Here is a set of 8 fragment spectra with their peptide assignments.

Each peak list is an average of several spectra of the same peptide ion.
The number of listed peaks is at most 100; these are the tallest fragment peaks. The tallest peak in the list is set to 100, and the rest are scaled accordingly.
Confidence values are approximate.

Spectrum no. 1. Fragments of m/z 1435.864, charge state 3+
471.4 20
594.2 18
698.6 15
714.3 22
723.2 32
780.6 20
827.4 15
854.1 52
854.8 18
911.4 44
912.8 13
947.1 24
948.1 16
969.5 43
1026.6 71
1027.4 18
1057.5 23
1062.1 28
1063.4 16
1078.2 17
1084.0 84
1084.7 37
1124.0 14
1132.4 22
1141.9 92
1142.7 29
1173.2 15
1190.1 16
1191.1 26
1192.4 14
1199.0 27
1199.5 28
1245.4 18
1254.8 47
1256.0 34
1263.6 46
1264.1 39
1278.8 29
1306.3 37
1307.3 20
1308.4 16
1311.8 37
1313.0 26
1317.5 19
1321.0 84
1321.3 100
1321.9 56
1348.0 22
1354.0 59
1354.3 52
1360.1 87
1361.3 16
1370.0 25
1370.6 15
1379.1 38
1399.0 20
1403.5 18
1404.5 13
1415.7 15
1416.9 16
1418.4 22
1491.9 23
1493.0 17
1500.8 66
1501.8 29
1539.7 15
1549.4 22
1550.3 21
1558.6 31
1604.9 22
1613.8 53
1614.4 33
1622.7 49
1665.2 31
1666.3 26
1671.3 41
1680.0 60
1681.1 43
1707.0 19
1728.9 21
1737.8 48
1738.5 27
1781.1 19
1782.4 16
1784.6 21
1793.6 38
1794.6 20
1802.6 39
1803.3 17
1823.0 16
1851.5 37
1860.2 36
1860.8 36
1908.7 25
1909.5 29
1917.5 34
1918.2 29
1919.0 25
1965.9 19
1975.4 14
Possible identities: {"LDEDDDEDDEDDEDDEDDDDDDFDEEETEEKVPVKK": 0.99}
Modified residues: none | Calculated monoisotopic mass: 4304.5692 Da | Share of listed intensity explained: 39% | Bonds covered: 21 of 35 | Protein match: Nucleophosmin (Npm1, P13084) | Taxon: Rattus norvegicus
Interpreted peaks: y4 = 471.4; y6 = 698.6; y18^3 or y12^2 = 723.2; y13^2 = 780.6; y7 = 827.4; y14^2 = 854.1; y15^2 = 911.4; y17^2 = 1026.6; y9 = 1057.5; y18^2 = 1084.0; y19^2 = 1141.9; y20^2 = 1199.5; y21^2 = 1263.6; y32^3 = 1278.8; b11 = 1306.3; b11 isotope = 1307.3; y22^2 = 1321.3; y34^3 = 1360.1; b12-H2O = 1403.5; b12-H2O isotope = 1404.5; y25^2 = 1500.8; y26^2 = 1558.6; y27^2 = 1622.7; y28^2 = 1680.0; y14 = 1707.0; y29^2 = 1737.8; y30^2 = 1802.6; y32^2 = 1917.5; b32^2 = 1918.2

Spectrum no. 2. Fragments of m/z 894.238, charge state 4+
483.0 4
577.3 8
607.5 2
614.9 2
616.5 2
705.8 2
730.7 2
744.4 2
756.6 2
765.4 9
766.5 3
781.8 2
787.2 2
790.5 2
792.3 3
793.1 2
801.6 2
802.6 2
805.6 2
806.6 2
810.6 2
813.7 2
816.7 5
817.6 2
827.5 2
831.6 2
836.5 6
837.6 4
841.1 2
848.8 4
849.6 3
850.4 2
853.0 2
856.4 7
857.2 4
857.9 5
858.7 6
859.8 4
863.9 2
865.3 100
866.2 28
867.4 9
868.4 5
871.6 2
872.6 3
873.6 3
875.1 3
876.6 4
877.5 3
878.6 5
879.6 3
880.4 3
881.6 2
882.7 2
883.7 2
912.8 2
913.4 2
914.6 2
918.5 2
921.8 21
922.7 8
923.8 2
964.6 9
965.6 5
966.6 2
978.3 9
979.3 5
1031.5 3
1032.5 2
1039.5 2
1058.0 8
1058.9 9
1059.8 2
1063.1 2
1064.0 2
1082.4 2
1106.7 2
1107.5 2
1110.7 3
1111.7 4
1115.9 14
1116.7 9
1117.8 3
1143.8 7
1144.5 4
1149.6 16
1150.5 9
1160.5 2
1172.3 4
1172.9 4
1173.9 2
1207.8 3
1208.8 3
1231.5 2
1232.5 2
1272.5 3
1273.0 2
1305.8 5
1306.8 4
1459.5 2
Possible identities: {"KDGSASGTTLLEALDC[Carbamidomethyl]ILPPTRPTDKPLRLPLQ": 0.99}
Modified residues: carbamidomethylation on C16 | Calculated monoisotopic mass: 3572.9236 Da | Share of listed intensity explained: 39% | Bonds covered: 11 of 32 | Protein match: Elongation factor 1-alpha 1 (Eef1a1, P62630) | Taxon: Rattus norvegicus
Interpreted peaks: y7 = 836.5; y7 isotope = 837.6; y15^2 = 865.3; b10 = 918.5; y16^2 = 921.8; y8 = 964.6; y8 isotope = 965.6; y17^2 = 978.3; b11 = 1031.5; b11 isotope = 1032.5; y18^2 = 1058.0; y19^2 = 1115.9; b12 = 1160.5; y20^2 = 1172.3; y21^2 = 1207.8; b13 = 1231.5; b13 isotope = 1232.5; b25^2 = 1305.8

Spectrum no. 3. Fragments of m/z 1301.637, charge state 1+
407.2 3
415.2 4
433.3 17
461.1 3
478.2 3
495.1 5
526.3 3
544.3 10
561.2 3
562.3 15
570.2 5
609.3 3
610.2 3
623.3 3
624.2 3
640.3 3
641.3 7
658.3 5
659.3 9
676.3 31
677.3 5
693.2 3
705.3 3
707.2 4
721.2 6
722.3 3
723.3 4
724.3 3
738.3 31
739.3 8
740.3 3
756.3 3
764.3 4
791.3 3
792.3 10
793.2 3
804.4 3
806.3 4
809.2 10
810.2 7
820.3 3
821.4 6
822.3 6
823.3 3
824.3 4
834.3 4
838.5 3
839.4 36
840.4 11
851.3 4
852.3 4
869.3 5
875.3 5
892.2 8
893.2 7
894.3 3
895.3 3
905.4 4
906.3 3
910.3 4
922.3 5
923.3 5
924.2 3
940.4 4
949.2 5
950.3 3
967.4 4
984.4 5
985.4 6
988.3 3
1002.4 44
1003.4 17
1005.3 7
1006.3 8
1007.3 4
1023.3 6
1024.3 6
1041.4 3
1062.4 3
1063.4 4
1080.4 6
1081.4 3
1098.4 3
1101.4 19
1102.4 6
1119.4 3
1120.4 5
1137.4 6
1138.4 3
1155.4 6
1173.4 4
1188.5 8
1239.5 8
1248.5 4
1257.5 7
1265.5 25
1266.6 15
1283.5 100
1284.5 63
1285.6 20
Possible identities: {"ISVYYNEATGGK": 0.99}
Modified residues: none | Calculated monoisotopic mass: 1300.6299 Da | Share of listed intensity explained: 39% | Bonds covered: 7 of 11 | Protein match: Tubulin beta-5 chain (Tubb5, P69897) | Taxon: Rattus norvegicus
Interpreted peaks: y5 = 433.3; y6-H2O = 544.3; y6 = 562.3; y7-NH3 = 659.3; y7 = 676.3; y7 isotope = 677.3; y8 = 839.4; y8 isotope = 840.4; y9 = 1002.4; y9 isotope = 1003.4; y10 = 1101.4; y10 isotope = 1102.4; y11 = 1188.5; prec-H2O = 1283.5

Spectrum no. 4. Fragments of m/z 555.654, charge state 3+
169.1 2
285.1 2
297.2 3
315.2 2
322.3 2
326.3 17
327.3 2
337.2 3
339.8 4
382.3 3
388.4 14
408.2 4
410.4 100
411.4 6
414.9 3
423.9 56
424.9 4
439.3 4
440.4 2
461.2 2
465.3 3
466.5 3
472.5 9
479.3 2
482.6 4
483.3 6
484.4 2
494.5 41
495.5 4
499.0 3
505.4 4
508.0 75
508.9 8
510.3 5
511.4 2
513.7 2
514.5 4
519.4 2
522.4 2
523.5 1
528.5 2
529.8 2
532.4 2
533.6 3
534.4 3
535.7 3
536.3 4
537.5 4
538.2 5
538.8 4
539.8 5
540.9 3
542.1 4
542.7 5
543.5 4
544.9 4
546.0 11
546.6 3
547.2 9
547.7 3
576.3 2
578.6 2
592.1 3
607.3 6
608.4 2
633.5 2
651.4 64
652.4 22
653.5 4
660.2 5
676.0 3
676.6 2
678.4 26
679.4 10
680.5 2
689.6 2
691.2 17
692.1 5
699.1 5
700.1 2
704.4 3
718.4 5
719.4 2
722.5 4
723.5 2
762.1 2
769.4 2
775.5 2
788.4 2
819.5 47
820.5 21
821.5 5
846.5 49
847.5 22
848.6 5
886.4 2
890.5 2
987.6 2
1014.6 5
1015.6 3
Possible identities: {"KPAAAAPAPAPAPAPAPAK": 0.99}
Modified residues: none | Calculated monoisotopic mass: 1663.9410 Da | Share of listed intensity explained: 73% | Bonds covered: 9 of 18 | Protein match: Myosin light chain 1/3, skeletal muscle isoform (Myl1, P02600) | Taxon: Rattus norvegicus
Interpreted peaks: y7^2 = 326.3; b9^2 = 388.4; y9^2 = 410.4; b10^2 = 423.9; b5 = 439.3; b5 isotope = 440.4; y5-H2O = 465.3; b11^2 = 472.5; y5 = 483.3; y5 isotope = 484.4; y11^2 = 494.5; b12^2 = 508.0; b6 = 510.3; b6 isotope = 511.4; y6-H2O = 536.3; b7 = 607.3; b7 isotope = 608.4; y7 = 651.4; y7 isotope = 652.4; b8 = 678.4; b8 isotope = 679.4; y8-H2O = 704.4; y8 = 722.5; y8 isotope = 723.5; b9 = 775.5; y9 = 819.5; y9 isotope = 820.5; b10 = 846.5; b10 isotope = 847.5; y10 = 890.5; y11 = 987.6; b12 = 1014.6; b12 isotope = 1015.6

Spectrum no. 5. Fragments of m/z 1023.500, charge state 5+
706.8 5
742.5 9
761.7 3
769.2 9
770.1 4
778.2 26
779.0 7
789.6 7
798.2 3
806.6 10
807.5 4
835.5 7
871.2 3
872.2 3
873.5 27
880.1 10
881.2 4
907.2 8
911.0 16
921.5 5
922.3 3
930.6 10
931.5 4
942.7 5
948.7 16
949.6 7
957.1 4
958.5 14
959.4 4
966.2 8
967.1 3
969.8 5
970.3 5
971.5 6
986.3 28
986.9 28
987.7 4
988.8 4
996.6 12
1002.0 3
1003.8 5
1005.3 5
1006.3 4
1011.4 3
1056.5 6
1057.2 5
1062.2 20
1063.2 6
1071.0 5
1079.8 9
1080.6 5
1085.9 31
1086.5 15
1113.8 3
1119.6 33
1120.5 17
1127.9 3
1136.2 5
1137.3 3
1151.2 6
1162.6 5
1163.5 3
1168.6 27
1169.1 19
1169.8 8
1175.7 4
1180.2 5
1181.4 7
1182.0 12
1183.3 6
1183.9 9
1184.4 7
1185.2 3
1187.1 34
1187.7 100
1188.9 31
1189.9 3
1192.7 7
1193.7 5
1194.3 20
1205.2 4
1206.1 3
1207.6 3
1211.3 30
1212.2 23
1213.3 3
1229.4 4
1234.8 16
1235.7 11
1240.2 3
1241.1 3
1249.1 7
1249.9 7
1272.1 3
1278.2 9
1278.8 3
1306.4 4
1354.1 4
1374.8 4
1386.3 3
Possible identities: {"GNVAGDSKNDPPMEAAGFTAQVIILNHPGQISAGYAPVLDC[Carbamidomethyl]HTAHIAC[Carbamidomethyl]K": 0.90}
Modified residues: carbamidomethylation on C41 and carbamidomethylation on C48 | Calculated monoisotopic mass: 5112.4644 Da | Share of listed intensity explained: 36% | Bonds covered: 9 of 48 | Protein match: Elongation factor 1-alpha 1 (Eef1a1, P62630) | Taxon: Rattus norvegicus
Interpreted peaks: b15^2 = 742.5; b17^2 = 806.6; b18^2 = 880.1; y25^3 or b27-H2O^3 = 911.0; b19^2 = 930.6; y26^3 = 948.7; b10 = 958.5; b10 isotope = 959.4; y27^3 or y18^2 = 986.3; y29^3 = 1062.2; b22^2 or y30-H2O^3 = 1079.8; y30^3 = 1085.9; y31^3 = 1119.6; y33^3 = 1187.7; y34^3 = 1211.3; y35^3 = 1234.8

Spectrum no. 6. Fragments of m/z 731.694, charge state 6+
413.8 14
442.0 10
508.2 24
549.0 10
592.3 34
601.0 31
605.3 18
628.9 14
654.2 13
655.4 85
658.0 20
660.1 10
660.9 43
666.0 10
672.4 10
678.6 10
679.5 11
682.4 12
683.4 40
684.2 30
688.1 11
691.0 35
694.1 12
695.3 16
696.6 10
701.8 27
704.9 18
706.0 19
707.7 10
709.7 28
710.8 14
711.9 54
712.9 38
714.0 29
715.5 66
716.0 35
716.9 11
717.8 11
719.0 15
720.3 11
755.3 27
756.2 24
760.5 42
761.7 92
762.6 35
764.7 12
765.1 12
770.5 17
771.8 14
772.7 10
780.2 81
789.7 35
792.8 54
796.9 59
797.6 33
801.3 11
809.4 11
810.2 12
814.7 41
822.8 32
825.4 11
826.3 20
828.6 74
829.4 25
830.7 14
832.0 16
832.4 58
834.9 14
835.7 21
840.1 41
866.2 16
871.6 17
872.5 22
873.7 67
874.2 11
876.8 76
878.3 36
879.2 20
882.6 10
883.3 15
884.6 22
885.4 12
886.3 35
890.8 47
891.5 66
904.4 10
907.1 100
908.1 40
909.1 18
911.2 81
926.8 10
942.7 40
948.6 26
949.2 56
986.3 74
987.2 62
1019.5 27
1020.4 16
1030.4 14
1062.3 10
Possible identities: {"NDPPMEAAGFTAQVIILNHPGQISAGYAPVLDC[Carbamidomethyl]HTAHIAC[Carbamidomethyl]K": 0.99}
Modified residues: carbamidomethylation on C33 and carbamidomethylation on C40 | Calculated monoisotopic mass: 4384.1191 Da | Share of listed intensity explained: 4% | Bonds covered: 5 of 40 | Protein match: Elongation factor 1-alpha 1 (Eef1a1, P62630) | Taxon: Rattus norvegicus
Interpreted peaks: b7 = 755.3; y22^3 = 789.7; b8 = 826.3; b9 = 883.3; b10 = 1030.4

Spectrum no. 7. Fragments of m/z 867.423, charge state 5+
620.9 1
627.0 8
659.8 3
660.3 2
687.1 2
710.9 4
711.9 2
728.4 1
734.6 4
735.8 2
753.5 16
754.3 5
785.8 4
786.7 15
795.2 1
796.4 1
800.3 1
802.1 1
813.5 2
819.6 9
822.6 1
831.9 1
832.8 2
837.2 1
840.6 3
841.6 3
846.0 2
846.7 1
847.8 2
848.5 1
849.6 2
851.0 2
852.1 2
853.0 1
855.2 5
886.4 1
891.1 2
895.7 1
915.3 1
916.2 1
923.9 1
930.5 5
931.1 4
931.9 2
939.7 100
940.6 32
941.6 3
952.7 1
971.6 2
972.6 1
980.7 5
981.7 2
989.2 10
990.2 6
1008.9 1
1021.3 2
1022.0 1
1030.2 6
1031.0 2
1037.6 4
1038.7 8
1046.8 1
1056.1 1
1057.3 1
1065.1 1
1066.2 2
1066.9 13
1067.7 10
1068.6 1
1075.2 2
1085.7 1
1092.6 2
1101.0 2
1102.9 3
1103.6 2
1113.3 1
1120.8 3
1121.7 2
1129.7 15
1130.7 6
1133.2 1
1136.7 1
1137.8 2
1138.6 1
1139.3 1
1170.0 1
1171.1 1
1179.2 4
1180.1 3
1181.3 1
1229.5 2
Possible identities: {"IADDNGAYLMADMAHISGLVAAGVVPSPFEHC[Carbamidomethyl]HVVTTTTHK": 0.90}
Modified residues: carbamidomethylation on C32 | Calculated monoisotopic mass: 4332.0766 Da | Share of listed intensity explained: 36% | Bonds covered: 3 of 40
Interpreted peaks: y16^2 = 939.7; y17^2 = 989.2; y18^2 = 1038.7; y30^3 or y19^2 = 1066.9; b23^2 = 1129.7

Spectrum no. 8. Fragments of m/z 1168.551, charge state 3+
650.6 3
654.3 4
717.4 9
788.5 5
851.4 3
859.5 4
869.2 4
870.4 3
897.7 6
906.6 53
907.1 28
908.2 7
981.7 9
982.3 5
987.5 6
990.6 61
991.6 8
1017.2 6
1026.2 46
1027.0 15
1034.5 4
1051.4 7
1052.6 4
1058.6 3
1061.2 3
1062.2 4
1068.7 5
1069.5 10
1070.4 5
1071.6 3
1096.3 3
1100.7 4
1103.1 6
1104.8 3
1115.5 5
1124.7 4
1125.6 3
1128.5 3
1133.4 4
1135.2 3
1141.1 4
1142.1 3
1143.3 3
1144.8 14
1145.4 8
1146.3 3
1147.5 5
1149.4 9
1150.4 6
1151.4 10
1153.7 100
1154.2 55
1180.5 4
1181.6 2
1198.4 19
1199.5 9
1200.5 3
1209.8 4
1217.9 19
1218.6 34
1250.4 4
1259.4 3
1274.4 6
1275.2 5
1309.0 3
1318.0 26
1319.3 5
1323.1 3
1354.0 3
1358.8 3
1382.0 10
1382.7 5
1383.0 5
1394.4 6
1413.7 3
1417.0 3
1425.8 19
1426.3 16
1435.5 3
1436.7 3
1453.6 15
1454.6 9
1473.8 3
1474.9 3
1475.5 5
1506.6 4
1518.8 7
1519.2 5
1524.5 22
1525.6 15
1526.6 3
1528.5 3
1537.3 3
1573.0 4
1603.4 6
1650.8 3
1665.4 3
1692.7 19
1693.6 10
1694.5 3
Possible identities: {"NANPASVSGASLEPSAAPAPGEDNPSGAGAAAGTGAAGGAR": 0.99}
Modified residues: none | Calculated monoisotopic mass: 3502.6309 Da | Share of listed intensity explained: 55% | Bonds covered: 13 of 40 | Protein match: Protein O-GlcNAcase (Oga, Q8VIJ5) | Taxon: Rattus norvegicus
Interpreted peaks: b7 = 654.3; y9 = 717.4; b10 = 869.2; y22^2 = 906.6; y13 = 987.5; y24^2 = 990.6; y25^2 = 1026.2; b12-H2O = 1051.4; b12-H2O isotope = 1052.6; b12 = 1069.5; b12 isotope = 1070.4; y15 = 1115.5; b25^2 = 1151.4; y28^2 = 1153.7; b13-H2O = 1180.5; b13-H2O isotope = 1181.6; b13 = 1198.4; b13 isotope = 1199.5; y29^2 = 1217.9; y31^2 = 1318.0; y33^2 = 1382.0; y34^2 = 1425.8; b16 = 1453.6; b16 isotope = 1454.6; b17-H2O = 1506.6; y36^2 = 1518.8; b17 = 1524.5; b17 isotope = 1525.6; b19 = 1692.7; b19 isotope = 1693.6

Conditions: Derived from Rattus norvegicus. Fragment ions were generated by CID. Fragment masses are of low resolution, good to about 0.5 m/z.